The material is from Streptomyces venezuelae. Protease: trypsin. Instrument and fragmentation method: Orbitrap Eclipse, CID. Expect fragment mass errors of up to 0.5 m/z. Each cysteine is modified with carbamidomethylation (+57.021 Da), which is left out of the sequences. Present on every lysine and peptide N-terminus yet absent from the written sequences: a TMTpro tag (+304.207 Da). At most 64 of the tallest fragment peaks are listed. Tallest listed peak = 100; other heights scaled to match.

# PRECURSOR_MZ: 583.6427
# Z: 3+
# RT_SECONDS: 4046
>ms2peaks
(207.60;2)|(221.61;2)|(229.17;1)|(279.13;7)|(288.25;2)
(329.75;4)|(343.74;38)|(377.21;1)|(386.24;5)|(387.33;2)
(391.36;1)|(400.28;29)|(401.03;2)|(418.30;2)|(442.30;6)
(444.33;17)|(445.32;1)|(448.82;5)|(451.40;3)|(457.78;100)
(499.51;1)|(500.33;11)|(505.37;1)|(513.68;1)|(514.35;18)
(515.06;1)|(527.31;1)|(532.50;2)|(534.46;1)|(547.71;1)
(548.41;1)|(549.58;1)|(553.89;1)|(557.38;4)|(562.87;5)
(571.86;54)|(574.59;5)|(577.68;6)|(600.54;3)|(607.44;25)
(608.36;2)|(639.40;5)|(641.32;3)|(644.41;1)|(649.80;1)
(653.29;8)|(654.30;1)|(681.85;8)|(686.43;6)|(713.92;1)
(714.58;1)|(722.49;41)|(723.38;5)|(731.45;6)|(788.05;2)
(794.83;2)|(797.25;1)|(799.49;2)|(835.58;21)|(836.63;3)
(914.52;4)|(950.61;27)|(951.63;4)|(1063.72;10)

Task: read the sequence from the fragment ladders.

The precursor m/z of 583.6427 at charge 3+ translates to a neutral mass of 1747.906 Da.

y ions, from the C-terminus, starting at water plus a proton (19.018):
y2 288.25: +269.23 = a gap that may be L/I + R (this step gives no order)
y 444.33: +156.08 = a gap that may be R, or G + V (this step gives no order)
y 607.44: +163.11 = Y
y 722.49: +115.05 = D
y 835.58: +113.09 = L/I
y 950.61: +115.03 = D
y 1063.72: +113.11 = L/I
The last y ion falls 685.19 short of MH+, which corresponds to a gap of unknown composition

b series | from N-terminus | start H+ (1.007):
b1 442.30: +441.29 = H with the terminal +304.21
b2 557.38: +115.08 = D
b3 686.43: +129.05 = E
b4 799.49: +113.06 = L/I
b5 914.52: +115.03 = D

The steps fix HDELDLDY{156.08}{269.23}, where a mass stands for residues that they leave open. I and L are not distinguished.

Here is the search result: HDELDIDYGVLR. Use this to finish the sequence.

GV weighs 156.090, for the gap of 156.08.
LR weighs 269.185, for the gap of 269.23.
The whole peptide comes to 1747.907 Da, against 1747.906 measured.

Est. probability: 0.99
Annotation:
y(2): 288.25
b(3) 2+: 343.74
b(4) 2+: 400.28
b(1): 442.30
y(4): 444.33
y(4) 13C: 445.32
b(5) 2+: 457.78
b(6) 2+: 514.35
y(9) 2+: 532.50
b(2): 557.38
b(7)-H2O 2+: 562.87
b(7) 2+: 571.86
y(5): 607.44
y(5) 13C: 608.36
b(8) 2+: 653.29
b(9) 2+: 681.85
b(3): 686.43
y(6): 722.49
y(6) 13C: 723.38
b(10) 2+: 731.45
b(4): 799.49
y(7): 835.58
y(7) 13C: 836.63
b(5): 914.52
y(8): 950.61
y(8) 13C: 951.63
y(9): 1063.72